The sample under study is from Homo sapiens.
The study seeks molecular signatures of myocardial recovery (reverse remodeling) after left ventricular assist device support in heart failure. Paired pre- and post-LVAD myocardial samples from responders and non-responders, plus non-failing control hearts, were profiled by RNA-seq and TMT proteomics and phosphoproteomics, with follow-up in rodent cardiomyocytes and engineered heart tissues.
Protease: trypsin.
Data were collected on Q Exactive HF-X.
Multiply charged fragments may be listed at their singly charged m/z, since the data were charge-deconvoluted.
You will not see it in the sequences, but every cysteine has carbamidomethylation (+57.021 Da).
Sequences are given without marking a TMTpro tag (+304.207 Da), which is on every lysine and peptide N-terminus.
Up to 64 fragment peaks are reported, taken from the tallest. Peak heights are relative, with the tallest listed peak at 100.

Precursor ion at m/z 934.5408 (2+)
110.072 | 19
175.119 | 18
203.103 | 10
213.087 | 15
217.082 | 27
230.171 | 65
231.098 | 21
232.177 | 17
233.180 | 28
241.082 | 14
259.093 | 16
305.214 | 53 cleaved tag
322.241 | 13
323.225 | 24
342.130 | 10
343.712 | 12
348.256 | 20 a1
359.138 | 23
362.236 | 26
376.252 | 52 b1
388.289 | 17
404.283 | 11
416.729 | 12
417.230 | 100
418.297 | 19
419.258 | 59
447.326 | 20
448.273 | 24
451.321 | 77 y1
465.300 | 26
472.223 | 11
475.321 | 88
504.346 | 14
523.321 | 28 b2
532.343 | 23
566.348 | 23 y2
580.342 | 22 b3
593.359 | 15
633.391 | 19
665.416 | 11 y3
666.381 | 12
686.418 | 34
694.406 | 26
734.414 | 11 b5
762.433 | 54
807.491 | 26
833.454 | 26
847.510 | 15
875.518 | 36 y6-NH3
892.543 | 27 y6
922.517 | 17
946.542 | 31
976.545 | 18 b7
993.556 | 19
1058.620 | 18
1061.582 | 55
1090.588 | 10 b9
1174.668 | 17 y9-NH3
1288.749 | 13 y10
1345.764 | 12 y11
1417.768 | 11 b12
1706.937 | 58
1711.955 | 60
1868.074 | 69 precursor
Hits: {"AFGPGLEGGLVN[Deamidated]K": 0.99}
Precursor mass error: -1.6 ppm
Intensity explained: 29%
Bonds covered: 9 of 12
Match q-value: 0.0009
Protein match: Filamin-C (FLNC, Q14315)
Location: 1355-1367
Protein's organism: Homo sapiens
Observed mass: 1867.067 Da
Order not shown by the fragments: P4-G5, L6-E7